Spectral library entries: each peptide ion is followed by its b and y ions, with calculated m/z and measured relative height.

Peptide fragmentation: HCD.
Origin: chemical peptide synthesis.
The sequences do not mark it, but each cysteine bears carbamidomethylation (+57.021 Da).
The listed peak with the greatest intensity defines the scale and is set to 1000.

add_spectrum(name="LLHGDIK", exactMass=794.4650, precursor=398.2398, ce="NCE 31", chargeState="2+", peaks=[(147.113, 820, "y1"), (227.175, 60, "b2"), (260.197, 1000, "y2"), (268.645, 10, "b5²⁺"), (285.156, 350, "y5²⁺"), (341.698, 180, "y6²⁺"), (364.234, 250, "b3"), (375.224, 90, "y3"), (421.256, 20, "b4"), (432.245, 360, "y4"), (536.283, 340, "b5"), (569.304, 610, "y5"), (649.367, 10, "b6"), (682.388, 150, "y6")])

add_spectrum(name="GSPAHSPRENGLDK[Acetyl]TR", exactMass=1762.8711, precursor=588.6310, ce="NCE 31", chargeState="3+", peaks=[(145.061, 62, "b2"), (175.119, 16, "y1"), (242.114, 47, "b3"), (446.272, 109, "y3"), (450.210, 47, "b5"), (561.299, 47, "y4"), (614.326, 453, "y10²⁺"), (657.842, 937, "y11²⁺"), (659.810, 16, "b13²⁺"), (726.371, 1000, "y12²⁺"), (731.405, 16, "y6"), (761.890, 609, "y13²⁺"), (810.416, 563, "y14²⁺")])

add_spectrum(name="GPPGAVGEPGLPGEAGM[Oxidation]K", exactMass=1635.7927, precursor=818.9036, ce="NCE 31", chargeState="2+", peaks=[(147.113, 20, "y1"), (155.081, 440, "b2"), (252.134, 90, "b3"), (294.148, 30, "y2"), (309.156, 140, "b4"), (351.170, 80, "y3"), (380.193, 430, "b5"), (422.207, 120, "y4"), (479.261, 580, "b6"), (536.283, 130, "b7"), (551.266, 40, "y11²⁺"), (665.325, 370, "b8"), (705.324, 890, "y7"), (741.867, 80, "y16²⁺"), (762.378, 30, "b9"), (790.393, 140, "y17²⁺"), (818.408, 80, "y8"), (819.400, 200, "b10"), (875.429, 70, "y9"), (932.484, 210, "b11"), (972.482, 1000, "y10"), (1101.525, 60, "y11"), (1158.546, 430, "y12"), (1215.600, 20, "b14"), (1257.614, 170, "y13"), (1286.638, 10, "b15"), (1328.651, 30, "y14"), (1385.673, 80, "y15"), (1482.726, 300, "y16")])

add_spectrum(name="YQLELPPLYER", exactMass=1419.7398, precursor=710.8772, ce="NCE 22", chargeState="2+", peaks=[(175.119, 20, "y1"), (292.129, 500, "b2"), (304.162, 20, "y2"), (387.711, 10, "y6²⁺"), (405.213, 160, "b3"), (534.256, 190, "b4"), (565.316, 10, "y9²⁺"), (629.346, 40, "y10²⁺"), (647.340, 300, "b5"), (677.362, 40, "y5"), (744.393, 10, "b6"), (774.414, 1000, "y6"), (887.499, 200, "y7"), (1016.541, 190, "y8"), (1129.625, 410, "y9")])

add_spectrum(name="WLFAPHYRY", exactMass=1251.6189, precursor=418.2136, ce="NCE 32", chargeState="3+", peaks=[(182.081, 50, "y1"), (300.171, 10, "b2"), (319.656, 610, "y4²⁺"), (338.182, 140, "y2"), (368.182, 870, "y5²⁺"), (403.701, 170, "y6²⁺"), (477.235, 70, "y7²⁺"), (501.246, 520, "y3"), (533.777, 40, "y8²⁺"), (638.305, 480, "y4"), (735.357, 1000, "y5"), (806.394, 380, "y6"), (953.463, 160, "y7")])

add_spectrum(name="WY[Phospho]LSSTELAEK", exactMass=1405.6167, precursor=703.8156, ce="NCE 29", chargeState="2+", peaks=[(147.113, 170, "y1"), (276.155, 120, "y2"), (347.193, 180, "y3"), (430.116, 780, "b2"), (460.277, 170, "y4"), (543.200, 260, "b3"), (589.319, 90, "y5"), (630.232, 60, "b4"), (690.367, 140, "y6"), (777.399, 250, "y7"), (864.431, 660, "y8"), (947.355, 70, "b7"), (977.515, 1000, "y9"), (1060.439, 20, "b8"), (1220.545, 430, "y10"), (1260.518, 10, "b10")])

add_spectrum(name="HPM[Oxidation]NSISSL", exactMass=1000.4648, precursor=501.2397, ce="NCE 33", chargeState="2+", peaks=[(110.071, 100, "imm H"), (132.102, 740, "y1"), (219.134, 1000, "y2"), (235.119, 350, "b2"), (248.602, 30, "b4²⁺"), (292.118, 440, "b5²⁺"), (306.166, 140, "y3"), (392.176, 110, "b7²⁺"), (496.197, 150, "b4"), (583.229, 590, "b5"), (696.313, 320, "b6"), (783.345, 220, "b7"), (870.377, 120, "b8")])

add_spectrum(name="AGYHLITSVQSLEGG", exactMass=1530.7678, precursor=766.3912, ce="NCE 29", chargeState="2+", peaks=[(133.061, 141, "y2"), (262.103, 406, "y3"), (375.187, 141, "y4"), (422.222, 78, "b8²⁺"), (429.188, 234, "b4"), (462.219, 109, "y5"), (471.756, 141, "b9²⁺"), (535.785, 547, "b10²⁺"), (542.272, 703, "b5"), (579.301, 734, "b11²⁺"), (590.278, 109, "y6"), (635.843, 47, "b12²⁺"), (655.356, 1000, "b6"), (700.364, 47, "b13²⁺"), (756.404, 516, "b7"), (843.436, 469, "b8"), (942.504, 609, "b9"), (1070.563, 656, "b10"), (1157.595, 578, "b11"), (1270.679, 156, "b12")])

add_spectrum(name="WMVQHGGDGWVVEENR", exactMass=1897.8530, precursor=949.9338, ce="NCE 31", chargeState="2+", peaks=[(175.119, 100, "y1"), (289.162, 230, "y2"), (318.127, 460, "b2"), (417.195, 160, "b3"), (418.204, 130, "y3"), (545.254, 60, "b4"), (547.247, 170, "y4"), (646.315, 200, "y5"), (677.810, 560, "y12²⁺"), (682.313, 110, "b5"), (739.334, 40, "b6"), (741.840, 50, "y13²⁺"), (745.384, 170, "y6"), (791.374, 210, "y14²⁺"), (796.356, 30, "b7"), (856.894, 110, "y15²⁺"), (911.383, 110, "b8"), (931.463, 60, "y7"), (968.404, 30, "b9"), (988.485, 590, "y8"), (1103.512, 70, "y9"), (1154.484, 60, "b10"), (1160.533, 250, "y10"), (1217.555, 1000, "y11"), (1253.552, 80, "b11"), (1352.620, 50, "b12"), (1354.613, 590, "y12"), (1481.663, 20, "b13"), (1482.672, 140, "y13"), (1581.740, 80, "y14"), (1610.706, 30, "b14")])

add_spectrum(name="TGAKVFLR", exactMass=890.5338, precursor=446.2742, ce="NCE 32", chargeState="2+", peaks=[(159.076, 340, "b2"), (175.119, 580, "y1"), (230.114, 70, "b3"), (288.203, 70, "y2"), (331.721, 170, "y5²⁺"), (367.240, 130, "y6²⁺"), (395.750, 260, "y7²⁺"), (435.271, 550, "y3"), (457.277, 90, "b5"), (534.340, 1000, "y4"), (662.435, 410, "y5"), (733.472, 190, "y6"), (790.493, 120, "y7")])